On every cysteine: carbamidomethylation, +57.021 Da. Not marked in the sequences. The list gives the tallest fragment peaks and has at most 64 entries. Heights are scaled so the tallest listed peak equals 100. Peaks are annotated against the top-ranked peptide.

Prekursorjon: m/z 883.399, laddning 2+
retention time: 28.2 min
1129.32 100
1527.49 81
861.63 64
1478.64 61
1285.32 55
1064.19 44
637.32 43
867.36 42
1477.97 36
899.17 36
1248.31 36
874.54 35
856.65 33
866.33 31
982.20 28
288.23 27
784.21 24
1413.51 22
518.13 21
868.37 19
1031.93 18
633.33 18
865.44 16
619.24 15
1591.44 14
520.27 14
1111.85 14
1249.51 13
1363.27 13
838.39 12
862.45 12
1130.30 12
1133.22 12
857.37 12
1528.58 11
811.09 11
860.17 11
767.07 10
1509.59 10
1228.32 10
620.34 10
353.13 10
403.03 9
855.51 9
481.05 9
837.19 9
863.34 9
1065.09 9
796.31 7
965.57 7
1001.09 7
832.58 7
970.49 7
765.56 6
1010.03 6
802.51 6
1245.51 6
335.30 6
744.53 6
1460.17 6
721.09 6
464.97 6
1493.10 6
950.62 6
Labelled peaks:
  288.23 y2+
  403.03 y3+
  518.13 y4+
  633.33 y5+
  796.31 y6+
  867.36 y7+
  982.20 y8+
  1129.32 y9+
  1228.32 y10+
  1285.32 y11+
  1413.51 y12+
  1527.49 y13+
  832.58 y14++
  353.13 b3+
  481.05 b4+
  637.32 b6+
  784.21 b7+
  899.17 b8+
  970.49 b9+
  1133.22 b10+
  1248.31 b11+
  1363.27 b12+
  1478.64 b13+
  1591.44 b14+
  1509.59 y13-H2O+
  520.27 b5-H2O+
  619.24 b6-H2O+
  767.07 b7-NH3+
  874.54 prec-H2O++
  868.37 y7+ M+1
  1130.30 y9+ M+1
  1528.58 y13+ M+1
Best candidate: THNQGVFDAYDDDIR
Estimated confidence: very strong, 99%
Monoisotopic mass: 1764.7703 Da
Matched intensity: 64%
Bonds covered: 14 of 14
Protein match: Formate acetyltransferase (C8U37_10680, A0A2T5IM95)
Protein positions: 137-151
Species: Trichococcus patagoniensis
Neutral mass: 1764.783 Da
Order taken from the database: none

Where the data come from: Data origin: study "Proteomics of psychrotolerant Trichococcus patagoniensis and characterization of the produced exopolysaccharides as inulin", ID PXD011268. Material from Trichococcus patagoniensis was analysed. Sample details: strain: DSM 18806T; material: cells; treatment: growth at 30 °C; extract: French press lysate, in-gel tryptic digest; fraction: gel slice a. Proteins were subjected to digestion with trypsin. How were the spectra acquired? On LTQ Orbitrap, using CID. The fragment scans are low resolution (about ±0.5 m/z).